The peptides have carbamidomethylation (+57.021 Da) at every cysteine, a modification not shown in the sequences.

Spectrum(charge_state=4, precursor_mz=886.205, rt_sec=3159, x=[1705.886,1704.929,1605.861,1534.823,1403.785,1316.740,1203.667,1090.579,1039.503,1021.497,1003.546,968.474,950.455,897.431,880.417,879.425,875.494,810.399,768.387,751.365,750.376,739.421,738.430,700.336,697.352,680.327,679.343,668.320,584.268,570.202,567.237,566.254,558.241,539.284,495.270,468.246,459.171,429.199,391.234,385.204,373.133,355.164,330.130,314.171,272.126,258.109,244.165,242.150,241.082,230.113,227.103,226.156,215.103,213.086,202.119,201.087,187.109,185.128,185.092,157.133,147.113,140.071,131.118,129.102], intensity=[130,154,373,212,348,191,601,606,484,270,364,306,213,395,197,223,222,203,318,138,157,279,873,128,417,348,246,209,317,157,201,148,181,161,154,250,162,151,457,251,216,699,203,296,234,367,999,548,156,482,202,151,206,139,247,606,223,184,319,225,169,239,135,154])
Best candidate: QTPEQIAEAALQEDVDVVAMSILSGAHPHLFPK (high, 99%)
Chemical formula: C157H249N41O50S
Monoisotopic mass: 3540.7923 Da
Share of listed intensity explained: 86%
Backbone bonds with an ion: 20 of 32
Neutral mass: 3540.791 Da
Order not fixed by the main ion series: Q1-T2, P3-Q5, L11-V17, G25-A26, P28-L30
Fragment annotation:
y1 147.11
y2 244.17
y3 391.23
y6 738.43
y7 875.49
y9 1003.55
y10 1090.58
y11 1203.67
y12 1316.74
y13 1403.79
y14 1534.82
y15 1605.86
y16 1704.93
b2 230.11
b5 584.27
b6 697.35
b7 768.39
b8 897.43
b9 968.47
b10 1039.50
y1-H2O 129.10
y2-H2O 226.16
b2-NH3 213.09
b5-H2O 566.25
b5-NH3 567.24
b6-H2O 679.34
b6-NH3 680.33
b7-H2O 750.38
b7-NH3 751.37
b8-H2O 879.43
b9-H2O 950.46
b10-H2O 1021.50
a2 202.12
internal-IA-CO 157.13
internal-IA 185.13
internal-DV-CO 187.11
internal-AE 201.09
internal-DV 215.10
internal-PE 227.10
internal-QI 242.15
internal-EQ 258.11
internal-AEA 272.13
internal-IAE 314.17
internal-DVD 330.13
internal-PEQ 355.16
internal-QED 373.13
internal-DVDV 429.20
internal-EDVD 459.17
internal-PEQI 468.25
internal-PHLF 495.27
internal-PEQIA 539.28

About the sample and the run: The protease used was trypsin. These are HCD spectra acquired on Q Exactive HF.